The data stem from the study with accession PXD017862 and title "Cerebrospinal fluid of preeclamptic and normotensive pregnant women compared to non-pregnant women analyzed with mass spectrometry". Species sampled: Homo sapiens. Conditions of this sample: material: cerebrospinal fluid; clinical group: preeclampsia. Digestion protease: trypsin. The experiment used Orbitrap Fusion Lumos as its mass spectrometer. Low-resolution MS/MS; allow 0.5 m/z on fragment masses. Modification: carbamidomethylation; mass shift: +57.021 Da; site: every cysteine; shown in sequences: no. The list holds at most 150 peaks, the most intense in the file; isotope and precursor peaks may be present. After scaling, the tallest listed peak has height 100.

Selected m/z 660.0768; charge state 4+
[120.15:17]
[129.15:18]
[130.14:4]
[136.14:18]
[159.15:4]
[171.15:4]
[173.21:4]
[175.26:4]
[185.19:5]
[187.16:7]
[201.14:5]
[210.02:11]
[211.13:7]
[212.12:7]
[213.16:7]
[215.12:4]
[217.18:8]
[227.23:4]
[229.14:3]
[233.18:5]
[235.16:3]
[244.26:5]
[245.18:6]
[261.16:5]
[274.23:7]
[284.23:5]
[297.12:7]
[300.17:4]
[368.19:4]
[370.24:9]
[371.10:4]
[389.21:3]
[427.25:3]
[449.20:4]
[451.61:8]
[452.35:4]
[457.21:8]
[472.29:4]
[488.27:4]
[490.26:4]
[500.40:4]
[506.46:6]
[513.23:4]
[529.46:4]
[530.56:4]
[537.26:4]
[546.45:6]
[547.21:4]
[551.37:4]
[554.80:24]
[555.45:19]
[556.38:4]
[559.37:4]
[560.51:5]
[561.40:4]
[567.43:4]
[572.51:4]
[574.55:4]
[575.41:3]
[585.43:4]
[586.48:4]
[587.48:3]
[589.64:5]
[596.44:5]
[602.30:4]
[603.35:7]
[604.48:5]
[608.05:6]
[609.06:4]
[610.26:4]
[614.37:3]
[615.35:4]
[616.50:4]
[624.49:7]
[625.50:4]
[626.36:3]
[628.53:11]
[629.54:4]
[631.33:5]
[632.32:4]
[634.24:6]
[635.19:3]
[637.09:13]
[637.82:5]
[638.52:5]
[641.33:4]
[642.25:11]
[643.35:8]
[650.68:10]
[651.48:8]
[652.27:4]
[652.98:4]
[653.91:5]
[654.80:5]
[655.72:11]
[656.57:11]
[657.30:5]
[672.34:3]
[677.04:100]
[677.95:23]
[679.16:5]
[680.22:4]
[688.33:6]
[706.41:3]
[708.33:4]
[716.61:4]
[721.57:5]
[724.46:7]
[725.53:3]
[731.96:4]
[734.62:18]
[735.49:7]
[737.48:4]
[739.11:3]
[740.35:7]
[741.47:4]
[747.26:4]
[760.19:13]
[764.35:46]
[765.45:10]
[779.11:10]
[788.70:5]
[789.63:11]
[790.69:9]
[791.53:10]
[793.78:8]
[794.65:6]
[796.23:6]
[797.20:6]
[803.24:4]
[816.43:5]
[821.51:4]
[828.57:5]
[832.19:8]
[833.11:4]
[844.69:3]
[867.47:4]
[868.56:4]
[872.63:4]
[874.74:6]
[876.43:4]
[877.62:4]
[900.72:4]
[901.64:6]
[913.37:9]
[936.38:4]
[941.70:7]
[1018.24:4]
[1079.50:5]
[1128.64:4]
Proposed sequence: STEATLSFGYLDPFPPEERPEVR
Chance of being right: 0.99
Explained intensity: 23% | Source protein: Contactin-1 (CNTN1, Q12860) | Species: Homo sapiens | Precursor neutral mass: 2636.278 Da | Order not fixed by the main ion series: S1-A4, S7-L11, P15-E18, R19-E21, V22-R23
Fragment assignments: {"274.23": "y2", "656.57": "y5", "554.80": "y9²⁺", "628.53": "y10²⁺", "677.04": "y11²⁺", "451.61": "y11³⁺", "734.62": "y12²⁺", "389.21": "b4", "490.26": "b5", "603.35": "b6", "655.72": "prec-H2O⁴⁺", "120.15": "imm(F)", "136.14": "imm(Y)"}